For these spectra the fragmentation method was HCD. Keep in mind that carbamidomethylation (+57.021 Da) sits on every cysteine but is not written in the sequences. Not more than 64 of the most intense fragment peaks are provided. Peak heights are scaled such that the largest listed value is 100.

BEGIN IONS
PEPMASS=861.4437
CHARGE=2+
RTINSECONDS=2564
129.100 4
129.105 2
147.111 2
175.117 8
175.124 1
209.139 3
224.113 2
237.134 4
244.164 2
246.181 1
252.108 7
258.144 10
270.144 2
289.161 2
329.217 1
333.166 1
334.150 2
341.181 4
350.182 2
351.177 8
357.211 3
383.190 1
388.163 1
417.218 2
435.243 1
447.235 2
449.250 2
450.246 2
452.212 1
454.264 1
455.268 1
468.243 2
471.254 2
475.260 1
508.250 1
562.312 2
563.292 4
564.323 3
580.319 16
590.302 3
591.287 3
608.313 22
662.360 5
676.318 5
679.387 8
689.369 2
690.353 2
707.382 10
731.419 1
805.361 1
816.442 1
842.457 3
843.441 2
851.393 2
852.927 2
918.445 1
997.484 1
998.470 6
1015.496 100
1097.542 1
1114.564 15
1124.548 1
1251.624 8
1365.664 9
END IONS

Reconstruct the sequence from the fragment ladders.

Taking the precursor at m/z 861.4437 with its charge of 2+, we get a neutral mass of 1720.873 Da.

The y series goes from the C-terminus, and its starting value is water plus a proton (19.018):
y1 175.117: +156.099 = R
y2 289.161: +114.044 = N
y3 417.218: +128.057 = Q
y5 676.318: +259.100 = a gap (could be C(+57.02) + V, or M + Q, in either order)
y6 805.361: +129.043 = E
y7 918.445: +113.084 = L/I
y8 1015.496: +97.051 = P
y9 1114.564: +99.068 = V
y10 1251.624: +137.060 = H
y11 1365.664: +114.040 = N
Delta (MH+ - last y): 356.22 = a gap, not read here

b-ion series, N-terminus onward, starting at 1.007 (a proton):
b? 258.144: +257.137 = a gap (could be E + K, or R + T, in either order)
b? 357.211: +99.067 = V
b? 471.254: +114.043 = N
b? 608.313: +137.059 = H
b? 707.382: +99.069 = V

From these steps alone: [257.137 Da]VNHVPLE[259.100 Da]QNR. Each L may be isoleucine.

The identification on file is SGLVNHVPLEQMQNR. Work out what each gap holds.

257.137 = SGL (calculated 257.138)
259.100 = QM (calculated 259.099)
Its calculated mass is 1720.868 Da, and the precursor gives 1720.873.

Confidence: near certain
Fragment matches:
m/z 1015.496: y(8)
m/z 608.313: b(6)
m/z 580.319: a(6)
m/z 1114.564: y(9)
m/z 258.144: b(3)
m/z 707.382: b(7)
m/z 1365.664: y(11)
m/z 1251.624: y(10)
m/z 175.117: y(1)
m/z 679.387: a(7)
m/z 351.177: int(VNH)
m/z 252.108: int(NH)
m/z 998.470: y(8)-NH3
m/z 676.318: y(5)
m/z 237.134: int(HV)
m/z 591.287: b(6)-NH3
m/z 590.302: b(6)-H2O
m/z 209.139: int(HV-CO)
m/z 357.211: b(4)
m/z 471.254: b(5)
m/z 689.369: b(7)-H2O
m/z 690.353: b(7)-NH3
m/z 468.243: int(PLEQ)
m/z 852.927: p-NH3²⁺
m/z 224.113: int(NH-CO)
m/z 450.246: int(VNHV)
m/z 417.218: y(3)
m/z 289.161: y(2)
m/z 329.217: a(4)
m/z 508.250: y(8)²⁺
m/z 918.445: y(7)
m/z 805.361: y(6)
m/z 997.484: y(8)-H2O
m/z 388.163: int(QMQ)
m/z 1097.542: y(9)-NH3